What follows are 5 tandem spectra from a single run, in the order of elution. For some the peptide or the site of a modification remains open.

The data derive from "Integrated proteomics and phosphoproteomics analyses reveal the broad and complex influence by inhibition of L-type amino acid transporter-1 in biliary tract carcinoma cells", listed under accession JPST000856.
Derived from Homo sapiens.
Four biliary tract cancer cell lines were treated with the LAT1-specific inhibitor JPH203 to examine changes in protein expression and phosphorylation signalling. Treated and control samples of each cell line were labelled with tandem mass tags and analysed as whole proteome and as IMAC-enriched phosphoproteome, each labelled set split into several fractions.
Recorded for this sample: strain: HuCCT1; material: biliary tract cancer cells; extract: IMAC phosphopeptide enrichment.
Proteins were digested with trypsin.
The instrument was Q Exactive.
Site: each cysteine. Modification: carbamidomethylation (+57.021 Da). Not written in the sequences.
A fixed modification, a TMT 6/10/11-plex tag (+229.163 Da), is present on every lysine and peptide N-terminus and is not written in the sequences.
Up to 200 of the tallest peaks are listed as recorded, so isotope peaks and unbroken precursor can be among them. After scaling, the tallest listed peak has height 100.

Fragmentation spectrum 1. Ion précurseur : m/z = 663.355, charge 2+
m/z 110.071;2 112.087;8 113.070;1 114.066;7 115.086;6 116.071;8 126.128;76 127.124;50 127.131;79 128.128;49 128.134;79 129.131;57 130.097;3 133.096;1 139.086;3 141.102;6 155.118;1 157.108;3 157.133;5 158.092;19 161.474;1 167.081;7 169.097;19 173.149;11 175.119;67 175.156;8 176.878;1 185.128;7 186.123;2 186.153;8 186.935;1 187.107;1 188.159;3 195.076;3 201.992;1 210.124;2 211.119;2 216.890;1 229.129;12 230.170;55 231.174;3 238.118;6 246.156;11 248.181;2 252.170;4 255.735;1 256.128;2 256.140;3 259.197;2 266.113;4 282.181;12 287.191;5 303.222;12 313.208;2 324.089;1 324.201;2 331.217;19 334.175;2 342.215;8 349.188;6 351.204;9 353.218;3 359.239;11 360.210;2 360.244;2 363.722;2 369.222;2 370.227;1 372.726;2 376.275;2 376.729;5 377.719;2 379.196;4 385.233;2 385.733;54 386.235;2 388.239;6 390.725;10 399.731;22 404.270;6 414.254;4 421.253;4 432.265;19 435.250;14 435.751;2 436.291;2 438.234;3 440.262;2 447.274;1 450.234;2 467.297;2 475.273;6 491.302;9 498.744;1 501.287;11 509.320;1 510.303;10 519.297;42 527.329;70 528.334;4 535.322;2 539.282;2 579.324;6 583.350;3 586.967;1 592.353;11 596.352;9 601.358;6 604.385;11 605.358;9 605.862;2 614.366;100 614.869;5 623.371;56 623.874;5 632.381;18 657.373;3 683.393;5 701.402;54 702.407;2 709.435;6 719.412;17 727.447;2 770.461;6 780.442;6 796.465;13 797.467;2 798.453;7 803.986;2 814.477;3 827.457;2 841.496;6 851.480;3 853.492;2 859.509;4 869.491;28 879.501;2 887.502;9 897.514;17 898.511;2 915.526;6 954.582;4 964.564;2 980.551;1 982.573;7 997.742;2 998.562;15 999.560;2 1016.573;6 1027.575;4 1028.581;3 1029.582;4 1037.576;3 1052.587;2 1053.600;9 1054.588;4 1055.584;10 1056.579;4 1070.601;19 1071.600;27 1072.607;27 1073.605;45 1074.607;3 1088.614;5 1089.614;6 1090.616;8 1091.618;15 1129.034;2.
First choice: TTSIS(+79.97)PALAR [0.99]
PTMs: phosphorylation on S5; Monoisotopic mass: 1324.6955 Da; Backbone bonds with an ion: 8 of 9
Fragment assignments: 175.119 -> y1, 246.156 -> y2, 359.239 -> y3, 527.329 -> y5, 331.217 -> b1, 432.265 -> b2, 519.297 -> b3, 632.381 -> b4, 157.108 -> y1-H2O, 158.092 -> y1-NH3, 229.129 -> y2-NH3, 342.215 -> y3-NH3, 510.303 -> y5-NH3, 596.352 -> y6-H3PO4, 709.435 -> y7-H3PO4, 796.465 -> y8-H3PO4, 897.514 -> y9-H3PO4, 414.254 -> b2-H2O, 501.287 -> b3-H2O, 701.402 -> b5-H3PO4, 798.453 -> b6-H3PO4, 869.491 -> b7-H3PO4, 982.573 -> b8-H3PO4, 303.222 -> a1, 404.270 -> a2, 491.302 -> a3, 604.385 -> a4, 614.366 -> parent-H3PO4²⁺, 141.102 -> PA-CO internal, 157.133 -> AL-CO internal, 169.097 -> PA internal, 185.128 -> AL internal, 282.181 -> PAL internal, 353.218 -> PALA internal, 112.087 -> imm(R-NH3), 230.170 -> tag ion, 126.128 -> reporter, 127.124 -> reporter, 127.131 -> reporter, 128.128 -> reporter, 128.134 -> reporter, 129.131 -> reporter, 231.174 -> tag ion M+1, 360.244 -> y3 M+1, 528.334 -> y5 M+1, 614.869 -> parent-H3PO4²⁺ M+1, 702.407 -> b5-H3PO4 M+1, 797.467 -> y8-H3PO4 M+1, 898.511 -> y9-H3PO4 M+1

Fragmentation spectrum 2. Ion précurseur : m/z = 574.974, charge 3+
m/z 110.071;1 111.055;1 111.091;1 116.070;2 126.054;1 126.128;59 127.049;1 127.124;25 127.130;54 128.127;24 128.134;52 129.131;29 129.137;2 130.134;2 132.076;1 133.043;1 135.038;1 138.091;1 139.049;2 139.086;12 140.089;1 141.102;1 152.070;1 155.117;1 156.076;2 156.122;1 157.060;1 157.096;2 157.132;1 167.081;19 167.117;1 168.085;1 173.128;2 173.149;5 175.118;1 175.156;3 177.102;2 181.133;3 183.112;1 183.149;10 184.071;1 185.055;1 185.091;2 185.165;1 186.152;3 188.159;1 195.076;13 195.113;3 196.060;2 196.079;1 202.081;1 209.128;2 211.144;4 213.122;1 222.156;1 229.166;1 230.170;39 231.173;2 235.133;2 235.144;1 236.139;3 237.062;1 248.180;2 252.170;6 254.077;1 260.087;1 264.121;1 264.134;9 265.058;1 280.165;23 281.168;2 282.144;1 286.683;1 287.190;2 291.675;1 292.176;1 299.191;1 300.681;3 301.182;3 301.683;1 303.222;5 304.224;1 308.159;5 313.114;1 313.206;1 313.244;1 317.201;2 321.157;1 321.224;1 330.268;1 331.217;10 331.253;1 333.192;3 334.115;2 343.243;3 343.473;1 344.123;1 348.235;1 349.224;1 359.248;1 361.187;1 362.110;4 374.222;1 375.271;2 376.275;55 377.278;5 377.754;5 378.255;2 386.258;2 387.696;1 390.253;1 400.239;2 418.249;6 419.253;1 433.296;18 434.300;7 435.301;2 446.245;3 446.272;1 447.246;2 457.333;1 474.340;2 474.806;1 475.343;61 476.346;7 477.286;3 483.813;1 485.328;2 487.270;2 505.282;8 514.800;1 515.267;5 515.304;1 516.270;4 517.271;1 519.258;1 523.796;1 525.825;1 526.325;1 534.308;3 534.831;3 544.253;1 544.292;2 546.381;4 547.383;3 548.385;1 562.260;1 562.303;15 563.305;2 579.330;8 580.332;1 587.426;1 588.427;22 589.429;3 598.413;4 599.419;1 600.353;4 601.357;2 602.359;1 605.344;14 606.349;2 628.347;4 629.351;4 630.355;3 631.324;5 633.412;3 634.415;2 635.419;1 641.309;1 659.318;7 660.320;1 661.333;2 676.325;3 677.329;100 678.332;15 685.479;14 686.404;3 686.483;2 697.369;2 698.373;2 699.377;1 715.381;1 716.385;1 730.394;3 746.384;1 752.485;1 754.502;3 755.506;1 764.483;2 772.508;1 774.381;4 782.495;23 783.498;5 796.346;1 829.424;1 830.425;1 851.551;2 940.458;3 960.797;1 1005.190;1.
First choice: TSSGDPPS(+79.97)PLVK [0.99]
PTMs: phosphorylation on S8; Monoisotopic mass: 1721.9007 Da; Backbone bonds with an ion: 10 of 11
Fragment assignments: 376.275 -> y1, 475.343 -> y2, 588.427 -> y3, 685.479 -> y4, 343.243 -> y4²⁺, 523.796 -> y7²⁺, 331.217 -> b1, 418.249 -> b2, 505.282 -> b3, 562.303 -> b4, 677.329 -> b5, 774.381 -> b6, 359.248 -> y1-NH3, 457.333 -> y2-H2O, 754.502 -> y5-H3PO4, 377.754 -> y5-H3PO4²⁺, 851.551 -> y6-H3PO4, 474.806 -> y7-H3PO4²⁺, 400.239 -> b2-H2O, 487.270 -> b3-H2O, 544.292 -> b4-H2O, 659.318 -> b5-H2O, 940.458 -> b8-H3PO4, 303.222 -> a1, 390.253 -> a2, 477.286 -> a3, 534.308 -> a4, 746.384 -> a6, 167.117 -> PP-CO internal, 183.149 -> PL-CO internal, 195.113 -> PP internal, 211.144 -> PL internal, 237.062 -> PS(+79.97)-CO internal, 260.087 -> SGD internal, 265.058 -> PS(+79.97) internal, 362.110 -> PPS(+79.97) internal, 230.170 -> tag ion, 126.128 -> reporter, 127.124 -> reporter, 127.130 -> reporter, 128.127 -> reporter, 128.134 -> reporter, 129.131 -> reporter, 129.137 -> reporter, 130.134 -> reporter, 231.173 -> tag ion M+1, 304.224 -> a1 M+1, 377.278 -> y1 M+1, 378.255 -> y5-H3PO4²⁺ M+1, 419.253 -> b2 M+1, 476.346 -> y2 M+1, 563.305 -> b4 M+1, 589.429 -> y3 M+1, 660.320 -> b5-H2O M+1, 678.332 -> b5 M+1, 686.483 -> y4 M+1, 755.506 -> y5-H3PO4 M+1

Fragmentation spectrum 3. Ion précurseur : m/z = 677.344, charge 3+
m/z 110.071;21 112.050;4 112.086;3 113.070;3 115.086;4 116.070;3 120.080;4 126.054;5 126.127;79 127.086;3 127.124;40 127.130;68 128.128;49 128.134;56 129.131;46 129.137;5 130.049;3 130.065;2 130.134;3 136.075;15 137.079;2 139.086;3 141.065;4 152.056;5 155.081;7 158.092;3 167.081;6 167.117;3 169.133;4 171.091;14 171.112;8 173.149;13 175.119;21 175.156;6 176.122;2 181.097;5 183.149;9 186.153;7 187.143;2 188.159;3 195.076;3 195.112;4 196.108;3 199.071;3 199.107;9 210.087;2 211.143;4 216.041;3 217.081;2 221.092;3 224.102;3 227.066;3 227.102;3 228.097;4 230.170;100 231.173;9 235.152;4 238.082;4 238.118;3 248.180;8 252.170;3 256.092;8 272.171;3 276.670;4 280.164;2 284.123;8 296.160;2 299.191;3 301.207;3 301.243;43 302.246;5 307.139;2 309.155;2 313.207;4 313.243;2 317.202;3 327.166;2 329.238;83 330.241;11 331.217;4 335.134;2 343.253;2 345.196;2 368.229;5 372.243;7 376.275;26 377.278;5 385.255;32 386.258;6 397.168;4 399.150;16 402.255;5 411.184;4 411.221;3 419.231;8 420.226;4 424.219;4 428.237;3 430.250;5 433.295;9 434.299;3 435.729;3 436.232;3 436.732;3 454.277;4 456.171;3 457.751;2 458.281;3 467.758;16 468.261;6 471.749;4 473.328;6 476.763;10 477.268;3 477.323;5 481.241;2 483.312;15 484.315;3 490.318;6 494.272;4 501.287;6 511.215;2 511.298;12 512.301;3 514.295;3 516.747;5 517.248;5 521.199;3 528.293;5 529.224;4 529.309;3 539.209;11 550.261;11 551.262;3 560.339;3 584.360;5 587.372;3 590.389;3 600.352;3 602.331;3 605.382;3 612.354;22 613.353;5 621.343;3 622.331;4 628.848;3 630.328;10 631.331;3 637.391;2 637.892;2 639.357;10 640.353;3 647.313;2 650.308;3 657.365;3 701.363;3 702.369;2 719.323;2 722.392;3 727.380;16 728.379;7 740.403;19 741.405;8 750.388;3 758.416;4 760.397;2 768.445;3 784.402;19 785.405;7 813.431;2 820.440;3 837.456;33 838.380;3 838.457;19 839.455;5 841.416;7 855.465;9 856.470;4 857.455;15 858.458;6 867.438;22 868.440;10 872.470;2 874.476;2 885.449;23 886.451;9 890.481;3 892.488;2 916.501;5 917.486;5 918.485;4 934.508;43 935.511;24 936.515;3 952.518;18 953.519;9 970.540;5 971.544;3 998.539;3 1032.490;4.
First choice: VPGEDGTLPPTQGS(+79.97)PLR [0.99]
PTMs: phosphorylation on S14; Monoisotopic mass: 2029.0084 Da; Backbone bonds with an ion: 10 of 16
Fragment assignments: 175.119 -> y1, 385.255 -> y3, 838.380 -> y7, 1032.490 -> y9, 516.747 -> y9²⁺, 329.238 -> b1, 483.312 -> b3, 612.354 -> b4, 727.380 -> b5, 784.402 -> b6, 885.449 -> b7, 998.539 -> b8, 158.092 -> y1-NH3, 368.229 -> y3-NH3, 454.277 -> y4-H3PO4, 511.298 -> y5-H3PO4, 639.357 -> y6-H3PO4, 719.323 -> y6-H2O, 740.403 -> y7-H3PO4, 411.184 -> y7-NH3²⁺, 837.456 -> y8-H3PO4, 419.231 -> y8-H3PO4²⁺, 934.508 -> y9-H3PO4, 467.758 -> y9-H3PO4²⁺, 867.438 -> b7-H2O, 301.243 -> a1, 584.360 -> a4, 857.455 -> a7, 970.540 -> a8, 127.086 -> PG-CO internal, 155.081 -> PG internal, 167.117 -> PP-CO internal, 171.112 -> PT-CO internal, 181.097 -> PT-H2O internal, 183.149 -> LP-CO internal, 195.112 -> PP internal, 199.107 -> PT internal, 211.143 -> LP internal, 284.123 -> PGE internal, 296.160 -> PPT internal, 309.155 -> PTQ-H2O internal, 327.166 -> PTQ internal, 399.150 -> PGED internal, 424.219 -> PPTQ internal, 456.171 -> PGEDG internal, 481.241 -> PPTQG internal, 112.086 -> imm(R-NH3), 230.170 -> tag ion, 126.127 -> reporter, 127.124 -> reporter, 127.130 -> reporter, 128.128 -> reporter, 128.134 -> reporter, 129.131 -> reporter, 129.137 -> reporter, 130.134 -> reporter, 176.122 -> y1 M+1, 231.173 -> tag ion M+1, 302.246 -> a1 M+1, 330.241 -> b1 M+1, 386.258 -> y3 M+1, 468.261 -> y9-H3PO4²⁺ M+1, 484.315 -> b3 M+1, 512.301 -> y5-H3PO4 M+1, 517.248 -> y9²⁺ M+1, 613.353 -> b4 M+1, 728.379 -> b5 M+1, 741.405 -> y7-H3PO4 M+1, 785.405 -> b6 M+1, 838.457 -> y8-H3PO4 M+1, 839.455 -> y8-H3PO4 M+2, 858.458 -> a7 M+1, 868.440 -> b7-H2O M+1, 886.451 -> b7 M+1, 935.511 -> y9-H3PO4 M+1, 936.515 -> y9-H3PO4 M+2, 971.544 -> a8 M+1

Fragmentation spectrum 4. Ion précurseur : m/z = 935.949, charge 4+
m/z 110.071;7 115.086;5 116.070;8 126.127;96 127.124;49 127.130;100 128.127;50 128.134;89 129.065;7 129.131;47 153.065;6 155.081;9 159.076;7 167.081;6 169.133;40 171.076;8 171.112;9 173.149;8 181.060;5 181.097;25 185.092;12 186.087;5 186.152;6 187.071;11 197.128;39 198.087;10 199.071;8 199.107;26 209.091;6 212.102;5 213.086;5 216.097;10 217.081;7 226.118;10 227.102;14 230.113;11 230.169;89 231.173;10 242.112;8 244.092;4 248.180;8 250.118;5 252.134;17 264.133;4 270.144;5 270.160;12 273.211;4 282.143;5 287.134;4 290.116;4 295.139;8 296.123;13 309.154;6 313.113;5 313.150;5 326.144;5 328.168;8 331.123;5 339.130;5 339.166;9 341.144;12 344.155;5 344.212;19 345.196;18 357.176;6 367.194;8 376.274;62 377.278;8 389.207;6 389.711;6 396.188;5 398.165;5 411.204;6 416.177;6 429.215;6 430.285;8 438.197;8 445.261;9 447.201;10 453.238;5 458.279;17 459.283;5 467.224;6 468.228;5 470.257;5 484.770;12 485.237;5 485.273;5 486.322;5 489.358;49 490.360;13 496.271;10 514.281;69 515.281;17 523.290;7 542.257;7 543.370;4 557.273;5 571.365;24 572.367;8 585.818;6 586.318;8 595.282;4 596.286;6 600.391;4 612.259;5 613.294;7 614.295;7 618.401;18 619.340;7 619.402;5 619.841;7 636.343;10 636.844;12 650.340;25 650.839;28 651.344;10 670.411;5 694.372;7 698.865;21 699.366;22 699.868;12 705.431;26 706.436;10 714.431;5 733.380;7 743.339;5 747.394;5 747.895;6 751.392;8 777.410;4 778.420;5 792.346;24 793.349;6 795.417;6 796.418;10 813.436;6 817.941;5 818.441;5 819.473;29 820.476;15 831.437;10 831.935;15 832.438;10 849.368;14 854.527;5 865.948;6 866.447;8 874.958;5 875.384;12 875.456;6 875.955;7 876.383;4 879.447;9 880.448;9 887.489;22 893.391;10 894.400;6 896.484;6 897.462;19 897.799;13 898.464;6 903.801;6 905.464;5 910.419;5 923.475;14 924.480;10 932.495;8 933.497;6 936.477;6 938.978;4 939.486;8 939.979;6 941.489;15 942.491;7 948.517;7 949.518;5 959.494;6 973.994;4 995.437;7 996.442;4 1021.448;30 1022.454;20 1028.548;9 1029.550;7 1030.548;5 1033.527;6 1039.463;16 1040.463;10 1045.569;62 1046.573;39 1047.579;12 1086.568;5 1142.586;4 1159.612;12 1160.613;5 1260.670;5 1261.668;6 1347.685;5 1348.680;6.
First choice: NTS(+79.97)PTTQPTASGAGAPVMTGAGESTNPENSELK [0.85]
PTMs: phosphorylation on S3; Monoisotopic mass: 3739.7654 Da; Backbone bonds with an ion: 14 of 32
Fragment assignments: 376.274 -> y1, 489.358 -> y2, 618.401 -> y3, 705.431 -> y4, 819.473 -> y5, 948.517 -> y6, 1045.569 -> y7, 523.290 -> y7²⁺, 1159.612 -> y8, 1260.670 -> y9, 1347.685 -> y10, 344.212 -> b1, 445.261 -> b2, 612.259 -> b3, 1039.463 -> b7, 600.391 -> y3-H2O, 1028.548 -> y7-NH3, 1142.586 -> y8-NH3, 514.281 -> b3-H3PO4, 792.346 -> b5-H2O, 893.391 -> b6-H2O, 941.489 -> b7-H3PO4, 1021.448 -> b7-H2O, 186.087 -> GAG internal, 198.087 -> ASG-H2O internal, 212.102 -> TGA-H2O internal, 216.097 -> ASG internal, 226.118 -> GAP internal, 230.113 -> TGA internal, 252.134 -> PTA-H2O internal, 270.144 -> PTA internal, 287.134 -> ASGA internal, 290.116 -> MTG internal, 295.139 -> TNP-H2O internal, 313.113 -> ENS-H2O internal, 313.150 -> TNP internal, 328.168 -> PVM internal, 331.123 -> ENS internal, 341.144 -> NPE internal, 357.176 -> PTAS internal, 429.215 -> PVMT internal, 485.237 -> PTASGA internal, 557.273 -> PVMTGA internal, 230.169 -> tag ion, 126.127 -> reporter, 127.124 -> reporter, 127.130 -> reporter, 128.127 -> reporter, 128.134 -> reporter, 129.131 -> reporter, 231.173 -> tag ion M+1, 377.278 -> y1 M+1, 490.360 -> y2 M+1, 515.281 -> b3-H3PO4 M+1, 619.402 -> y3 M+1, 706.436 -> y4 M+1, 793.349 -> b5-H2O M+1, 820.476 -> y5 M+1, 894.400 -> b6-H2O M+1, 942.491 -> b7-H3PO4 M+1, 949.518 -> y6 M+1, 1022.454 -> b7-H2O M+1, 1029.550 -> y7-NH3 M+1, 1030.548 -> y7-NH3 M+2, 1040.463 -> b7 M+1, 1046.573 -> y7 M+1, 1047.579 -> y7 M+2, 1160.613 -> y8 M+1, 1261.668 -> y9 M+1, 1348.680 -> y10 M+1

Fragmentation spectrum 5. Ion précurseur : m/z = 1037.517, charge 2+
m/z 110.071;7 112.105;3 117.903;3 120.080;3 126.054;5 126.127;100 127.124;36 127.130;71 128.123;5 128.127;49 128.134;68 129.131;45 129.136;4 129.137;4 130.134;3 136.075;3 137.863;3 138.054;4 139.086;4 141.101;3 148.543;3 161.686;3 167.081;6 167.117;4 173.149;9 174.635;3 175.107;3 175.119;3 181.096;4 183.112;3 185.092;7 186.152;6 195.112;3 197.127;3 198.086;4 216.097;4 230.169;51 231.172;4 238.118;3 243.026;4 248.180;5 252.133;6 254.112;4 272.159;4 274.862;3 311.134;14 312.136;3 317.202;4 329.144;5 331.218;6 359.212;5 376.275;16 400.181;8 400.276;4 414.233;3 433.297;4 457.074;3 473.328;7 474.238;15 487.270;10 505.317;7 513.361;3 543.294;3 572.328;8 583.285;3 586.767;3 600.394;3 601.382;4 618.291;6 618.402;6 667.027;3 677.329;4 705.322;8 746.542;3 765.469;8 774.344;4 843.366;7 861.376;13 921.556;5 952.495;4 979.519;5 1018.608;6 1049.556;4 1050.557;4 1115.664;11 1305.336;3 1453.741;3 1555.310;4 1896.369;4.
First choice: EDSGSSS(+79.97)PPGVFLEK [0.70]; or EDSGSS(+79.97)SPPGVFLEK [0.20]
The fragments leave the site open.
Fragment assignments for the leading candidate: 376.275 -> y1, 505.317 -> y2, 618.402 -> y3, 765.469 -> y4, 921.556 -> y6, 1018.608 -> y7, 1115.664 -> y8, 359.212 -> b1, 474.238 -> b2, 618.291 -> b4, 705.322 -> b5, 600.394 -> y3-H2O, 774.344 -> b6-H2O, 861.376 -> b7-H3PO4, 331.218 -> a1, 677.329 -> a5, 252.133 -> PPG internal, 120.080 -> imm(F), 230.169 -> tag ion, 126.127 -> reporter, 127.124 -> reporter, 127.130 -> reporter, 128.123 -> reporter, 128.127 -> reporter, 128.134 -> reporter, 129.131 -> reporter, 129.136 -> reporter, 129.137 -> reporter, 130.134 -> reporter, 231.172 -> tag ion M+1